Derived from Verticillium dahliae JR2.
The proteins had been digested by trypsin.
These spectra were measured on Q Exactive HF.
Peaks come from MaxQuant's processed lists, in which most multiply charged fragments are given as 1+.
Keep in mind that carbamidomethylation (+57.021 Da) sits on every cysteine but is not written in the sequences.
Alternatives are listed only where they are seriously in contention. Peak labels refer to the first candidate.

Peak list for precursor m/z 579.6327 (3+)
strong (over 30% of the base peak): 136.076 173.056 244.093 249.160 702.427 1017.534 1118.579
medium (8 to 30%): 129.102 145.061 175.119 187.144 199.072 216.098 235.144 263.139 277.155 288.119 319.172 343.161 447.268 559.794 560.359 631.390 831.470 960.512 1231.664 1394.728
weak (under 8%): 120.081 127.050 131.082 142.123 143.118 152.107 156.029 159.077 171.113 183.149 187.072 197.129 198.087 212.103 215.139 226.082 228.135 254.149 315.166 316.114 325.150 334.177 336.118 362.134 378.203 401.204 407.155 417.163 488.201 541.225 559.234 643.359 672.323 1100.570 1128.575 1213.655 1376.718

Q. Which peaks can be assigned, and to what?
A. y1+ 175.119, y3+ 319.172, y4+ 447.268, y6+ 631.390, y7+ 702.427, y8+ 831.470, y9+ 960.512, y10+ 1017.534, y11+ 1118.579, y11++ 559.794, y12+ 1231.664, y13+ 1394.728, b2+ 173.056, b3+ 244.093, b4+ 343.161, y11-H2O+ 1100.570, y12-H2O+ 1213.655, y13-H2O+ 1376.718, b3-H2O+ 226.082, b4-H2O+ 325.150, a2+ 145.061, a3+ 216.098, a4+ 315.166, int(TG-CO) 131.082, int(AV-CO) 143.118, int(TG) 159.077, int(AV) 171.113, int(GE) 187.072, int(LT-CO) 187.144, int(LT-H2O) 197.129, int(LT) 215.139, int(GAV) 228.135, int(VY-CO) 235.144, int(YL-CO) 249.160, int(VY) 263.139, int(YL) 277.155, int(TGE) 288.119, int(GEE) 316.114, int(AVY) 334.177, int(YLT) 378.203, int(LTGE) 401.204, int(TGEE) 417.163, immonium Y 136.076

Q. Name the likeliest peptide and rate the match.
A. DGAVYLTGEEAAIKGSR
P(correct): 0.99
Also possible: none close

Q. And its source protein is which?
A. Rieske domain-containing protein (VDGE_06722, A0A444RVY4), residues 138 to 154 (shared; other genes: 1).

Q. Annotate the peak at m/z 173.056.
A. m/z: 173.056 | Ion: b2+ | Description: the first 2 residues (DG), charge 1+

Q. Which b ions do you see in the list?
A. b2, b3 and b4.